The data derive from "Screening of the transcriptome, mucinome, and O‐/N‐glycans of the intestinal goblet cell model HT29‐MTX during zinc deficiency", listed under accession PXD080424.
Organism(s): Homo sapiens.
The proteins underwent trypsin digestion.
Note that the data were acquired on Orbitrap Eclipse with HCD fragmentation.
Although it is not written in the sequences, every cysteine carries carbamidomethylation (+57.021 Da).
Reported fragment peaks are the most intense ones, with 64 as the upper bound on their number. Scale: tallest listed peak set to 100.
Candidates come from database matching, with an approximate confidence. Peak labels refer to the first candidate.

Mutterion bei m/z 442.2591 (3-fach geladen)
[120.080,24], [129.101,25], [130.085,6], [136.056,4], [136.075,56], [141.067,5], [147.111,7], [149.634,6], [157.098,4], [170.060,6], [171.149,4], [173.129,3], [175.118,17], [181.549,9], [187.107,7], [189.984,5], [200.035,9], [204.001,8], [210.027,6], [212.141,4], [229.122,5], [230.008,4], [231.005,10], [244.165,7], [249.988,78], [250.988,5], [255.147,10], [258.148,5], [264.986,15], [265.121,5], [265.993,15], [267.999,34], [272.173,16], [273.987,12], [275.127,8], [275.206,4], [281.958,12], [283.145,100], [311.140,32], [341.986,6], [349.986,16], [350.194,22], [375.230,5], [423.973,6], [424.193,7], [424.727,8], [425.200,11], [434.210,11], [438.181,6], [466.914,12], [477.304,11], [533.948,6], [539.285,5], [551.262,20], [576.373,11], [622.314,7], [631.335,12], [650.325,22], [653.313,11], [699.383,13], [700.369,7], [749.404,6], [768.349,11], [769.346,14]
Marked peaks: y1 = 147.111, y2 = 275.206, y4 = 477.304, y5 = 576.373, b4 = 438.181, b5 = 551.262, b6 = 650.325, b7 = 749.404, b8^2+ = 424.727, y1-18 = 129.101, y1-17 = 130.085
Best hit: HQDGLVVVTTKK
Reliability: 0.90
Mods: none
Formula: C58H101N17O18
Calculated mass: 1323.7510 Da
Precursor mass error: +3.3 ppm
Cleavages seen: 7 of 11
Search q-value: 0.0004
Protein match: Mucin-5AC (MUC5AC, P98088)
Observed mass: 1323.755 Da
Residues the ladder does not order: H1-G4